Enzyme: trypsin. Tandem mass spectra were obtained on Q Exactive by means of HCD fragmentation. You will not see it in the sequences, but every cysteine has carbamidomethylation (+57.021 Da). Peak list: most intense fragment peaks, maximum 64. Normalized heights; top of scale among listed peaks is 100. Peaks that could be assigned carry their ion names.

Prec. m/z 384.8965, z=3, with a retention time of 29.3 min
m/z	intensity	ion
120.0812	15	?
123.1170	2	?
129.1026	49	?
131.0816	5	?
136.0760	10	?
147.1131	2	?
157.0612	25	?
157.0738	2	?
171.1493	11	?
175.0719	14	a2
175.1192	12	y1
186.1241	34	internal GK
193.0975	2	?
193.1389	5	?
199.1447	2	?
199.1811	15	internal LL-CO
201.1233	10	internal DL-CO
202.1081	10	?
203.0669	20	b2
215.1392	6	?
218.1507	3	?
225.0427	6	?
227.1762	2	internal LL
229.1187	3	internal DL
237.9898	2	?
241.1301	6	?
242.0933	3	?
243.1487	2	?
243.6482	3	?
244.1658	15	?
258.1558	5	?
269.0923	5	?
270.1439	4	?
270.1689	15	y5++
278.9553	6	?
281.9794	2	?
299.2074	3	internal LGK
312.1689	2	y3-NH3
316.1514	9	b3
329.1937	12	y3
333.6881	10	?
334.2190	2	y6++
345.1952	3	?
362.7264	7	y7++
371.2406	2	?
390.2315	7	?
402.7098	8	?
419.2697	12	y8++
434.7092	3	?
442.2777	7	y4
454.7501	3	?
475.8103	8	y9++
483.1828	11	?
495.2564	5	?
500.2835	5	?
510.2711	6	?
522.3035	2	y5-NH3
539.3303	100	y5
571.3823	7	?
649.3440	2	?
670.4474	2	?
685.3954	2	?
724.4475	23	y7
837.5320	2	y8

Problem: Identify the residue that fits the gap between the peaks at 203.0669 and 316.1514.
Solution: The residue mass of leucine or isoleucine (L/I) is 113.0841, which matches the gap of 113.0845.

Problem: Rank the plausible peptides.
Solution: SDLLGKPLGPR, probability 99%

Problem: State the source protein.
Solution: Ribonucleoprotein PTB-binding 1 (RAVER1, Q8IY67), residues 191 to 201.